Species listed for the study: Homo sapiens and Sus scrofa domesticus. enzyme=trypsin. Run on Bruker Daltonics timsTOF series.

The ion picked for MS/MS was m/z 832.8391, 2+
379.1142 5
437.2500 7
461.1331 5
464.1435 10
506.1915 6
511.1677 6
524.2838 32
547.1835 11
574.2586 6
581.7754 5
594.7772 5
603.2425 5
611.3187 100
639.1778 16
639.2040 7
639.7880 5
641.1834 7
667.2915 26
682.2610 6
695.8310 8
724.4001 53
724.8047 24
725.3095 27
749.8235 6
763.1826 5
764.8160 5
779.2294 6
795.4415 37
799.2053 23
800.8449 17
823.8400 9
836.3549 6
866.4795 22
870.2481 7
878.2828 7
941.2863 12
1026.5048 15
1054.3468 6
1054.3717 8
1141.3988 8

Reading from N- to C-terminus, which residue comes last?
It is arginine (R).

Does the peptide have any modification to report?
Yes. Present: carbamidomethylation on C4, oxidation on M5 and carbamidomethylation on C6.

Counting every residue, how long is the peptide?
Its length is 14 residues.

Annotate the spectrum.
437.25 [y3], 524.28 [y4], 611.32 [y5], 724.40 [y6], 795.44 [y7], 866.48 [y8], 1026.50 [y9], 667.29 [y11(2+)], 724.80 [y12(2+)], 639.18 [b5], 799.21 [b6], 870.25 [b7], 941.29 [b8], 1054.37 [b9], 1141.40 [b10], 800.84 [prec-CH4SO(2+)], 823.84 [prec-H2O(2+)], 379.11 [internal M(+15.99)C(+57.02)A], 725.31 [y12(2+) M+1]

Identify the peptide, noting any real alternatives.
SEDC(+57.02)M(+15.99)C(+57.02)AALSSYVR (confidence 0.99)

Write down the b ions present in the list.
b5, b6, b7, b8, b9 and b10.